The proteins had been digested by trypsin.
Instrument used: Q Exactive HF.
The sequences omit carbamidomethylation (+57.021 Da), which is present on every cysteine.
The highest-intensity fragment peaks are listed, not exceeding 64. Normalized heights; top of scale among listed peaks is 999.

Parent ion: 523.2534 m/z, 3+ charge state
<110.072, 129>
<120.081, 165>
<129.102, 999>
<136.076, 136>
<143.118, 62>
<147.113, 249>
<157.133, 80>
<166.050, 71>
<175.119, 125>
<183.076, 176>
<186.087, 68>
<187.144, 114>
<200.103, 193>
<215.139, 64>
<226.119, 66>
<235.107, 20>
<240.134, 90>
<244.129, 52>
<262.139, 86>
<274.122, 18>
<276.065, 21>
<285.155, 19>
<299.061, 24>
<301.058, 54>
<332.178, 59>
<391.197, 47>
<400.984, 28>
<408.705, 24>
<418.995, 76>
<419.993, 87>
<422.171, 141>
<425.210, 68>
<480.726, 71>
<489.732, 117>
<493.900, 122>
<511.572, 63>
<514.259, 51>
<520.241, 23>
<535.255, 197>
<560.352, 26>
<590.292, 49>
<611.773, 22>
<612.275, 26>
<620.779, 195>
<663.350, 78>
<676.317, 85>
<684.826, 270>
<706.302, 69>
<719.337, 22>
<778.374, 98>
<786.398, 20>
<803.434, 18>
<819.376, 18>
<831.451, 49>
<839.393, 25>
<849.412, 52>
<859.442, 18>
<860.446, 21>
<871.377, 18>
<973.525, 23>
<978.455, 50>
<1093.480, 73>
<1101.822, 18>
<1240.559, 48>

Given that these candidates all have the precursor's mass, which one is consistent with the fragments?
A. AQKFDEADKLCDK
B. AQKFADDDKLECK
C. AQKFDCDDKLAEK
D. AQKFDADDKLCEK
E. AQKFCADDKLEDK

Choice A, AQKFDEADKLCDK. Matched b and y ions by option: 18 for A, 6 for B, 9 for C, 9 for D and 7 for E.

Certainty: 99%
Assignments: 147.113 = y1 +K, 262.139 = y2 +D, 422.171 = y3 +C, 535.255 = y4 +L, 663.350 = y5 +K, 332.178 = y5(2+), 778.374 = y6 +D, 849.412 = y7 +A, 425.210 = y7(2+), 978.455 = y8 +E, 489.732 = y8(2+), 1093.480 = y9 +D, 1240.559 = y10 +F, 620.779 = y10(2+), 684.826 = y11(2+) +K, 200.103 = b2 +AQ, 590.292 = b5 +KFD, 719.337 = b6 +E, 129.102 = y1-H2O, 244.129 = y2-H2O, 480.726 = y8-H2O(2+), 611.773 = y10-H2O(2+), 676.317 = y11-NH3(2+), 183.076 = b2-NH3, 274.122 = internal LC, 276.065 = internal CD, 391.197 = internal KFD, 520.241 = internal KFDE, 120.081 = imm(F), 612.275 = y10-H2O(2+) M+1